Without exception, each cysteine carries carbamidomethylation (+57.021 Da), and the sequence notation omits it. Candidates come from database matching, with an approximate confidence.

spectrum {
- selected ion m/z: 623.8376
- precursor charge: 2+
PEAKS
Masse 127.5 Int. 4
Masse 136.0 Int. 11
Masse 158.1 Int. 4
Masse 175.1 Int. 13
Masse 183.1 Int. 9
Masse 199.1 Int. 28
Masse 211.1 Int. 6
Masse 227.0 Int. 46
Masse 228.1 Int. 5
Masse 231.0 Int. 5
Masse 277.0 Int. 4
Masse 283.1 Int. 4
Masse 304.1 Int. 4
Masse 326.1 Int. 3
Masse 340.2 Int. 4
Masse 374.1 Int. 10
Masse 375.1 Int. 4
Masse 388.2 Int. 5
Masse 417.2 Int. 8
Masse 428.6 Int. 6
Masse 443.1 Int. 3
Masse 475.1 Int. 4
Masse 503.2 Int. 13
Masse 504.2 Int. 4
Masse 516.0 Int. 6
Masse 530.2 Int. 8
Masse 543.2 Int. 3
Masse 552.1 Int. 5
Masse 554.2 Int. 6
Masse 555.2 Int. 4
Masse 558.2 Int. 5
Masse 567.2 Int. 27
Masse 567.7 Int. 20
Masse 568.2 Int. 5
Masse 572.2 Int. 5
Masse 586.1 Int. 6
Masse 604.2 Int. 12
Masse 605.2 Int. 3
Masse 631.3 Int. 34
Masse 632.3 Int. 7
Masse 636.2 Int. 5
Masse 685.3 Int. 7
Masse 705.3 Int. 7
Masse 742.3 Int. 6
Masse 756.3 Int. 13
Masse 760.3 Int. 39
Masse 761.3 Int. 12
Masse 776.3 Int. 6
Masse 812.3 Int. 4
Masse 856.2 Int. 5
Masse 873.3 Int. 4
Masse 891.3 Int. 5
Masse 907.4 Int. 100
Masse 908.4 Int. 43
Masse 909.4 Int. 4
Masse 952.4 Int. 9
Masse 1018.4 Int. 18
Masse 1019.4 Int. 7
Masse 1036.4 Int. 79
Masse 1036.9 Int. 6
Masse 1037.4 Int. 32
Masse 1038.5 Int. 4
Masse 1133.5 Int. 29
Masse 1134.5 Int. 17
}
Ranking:
#1 IPEFETLIER (firm, 99%)
Modified residues: none
Calculated monoisotopic mass: 1245.6605 Da
Explained intensity: 57%
Backbone bonds with an ion: 9 of 9
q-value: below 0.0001
Organism: Trichodesmium erythraeum
Neutral mass: 1245.661 Da
Annotated peaks:
907.4  y7
1036.4  y8
908.4  y7 isotope
760.3  y6
631.3  y5
1133.5  y9
567.2  y9 2+
1018.4  y8-H2O
1134.5  y9 isotope
175.1  y1
761.3  y6 isotope
183.1  a2
530.2  y4
417.2  y3
632.3  y5 isotope
742.3  y6-H2O
211.1  b2
304.1  y2
340.2  b3
812.3  b7-H2O
158.1  y1-NH3

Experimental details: The sample comes from Trichodesmium erythraeum IMS101. Experimental condition: strain: IMS101. Digestion of the proteins employed trypsin. For these measurements the instrument was Orbitrap Fusion. Fragment tolerance: 0.5 m/z.